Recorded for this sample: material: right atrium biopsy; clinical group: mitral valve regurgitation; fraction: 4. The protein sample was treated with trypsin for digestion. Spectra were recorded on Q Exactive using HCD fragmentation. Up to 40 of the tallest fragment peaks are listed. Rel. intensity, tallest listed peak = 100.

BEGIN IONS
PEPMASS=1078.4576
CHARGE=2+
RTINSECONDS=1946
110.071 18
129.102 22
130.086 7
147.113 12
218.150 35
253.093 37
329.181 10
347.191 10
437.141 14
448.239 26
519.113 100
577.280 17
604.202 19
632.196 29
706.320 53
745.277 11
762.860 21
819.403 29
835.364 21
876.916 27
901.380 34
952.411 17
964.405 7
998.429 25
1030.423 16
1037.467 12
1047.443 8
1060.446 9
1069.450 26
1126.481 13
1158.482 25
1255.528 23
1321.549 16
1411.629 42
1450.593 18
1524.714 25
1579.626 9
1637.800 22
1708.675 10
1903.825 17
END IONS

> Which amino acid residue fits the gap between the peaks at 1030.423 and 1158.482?
The residue mass of glutamine (Q) is 128.059, which matches the gap of 128.059.

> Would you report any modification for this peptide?
Yes. On the peptide: trioxidation on C3.

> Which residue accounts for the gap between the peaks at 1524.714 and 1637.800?
The match is leucine or isoleucine (L/I): gap 113.086, residue mass 113.084.

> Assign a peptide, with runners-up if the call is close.
HDC[Trioxidation]DLLREQYEEETEAK
Conf.: highly likely, 90%

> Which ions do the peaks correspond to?
mz,ion
110.071,imm. H
129.102,y1-H2O
130.086,y1-NH3
147.113,y1
218.150,y2
253.093,b2
329.181,y3-H2O
347.191,y3
448.239,y4
519.113,b4
577.280,y5
604.202,a5
632.196,b5
706.320,y6
745.277,b6
762.860,y12^2
819.403,y13^2
835.364,y7
876.916,y14^2
901.380,b7
952.411,y15^2
998.429,y8
1030.423,b8
1069.450,p-H2O^2
1126.481,y9
1158.482,b9
1255.528,y10
1321.549,b10
1411.629,y11
1450.593,b11
1524.714,y12
1579.626,b12
1637.800,y13
1708.675,b13
1903.825,y15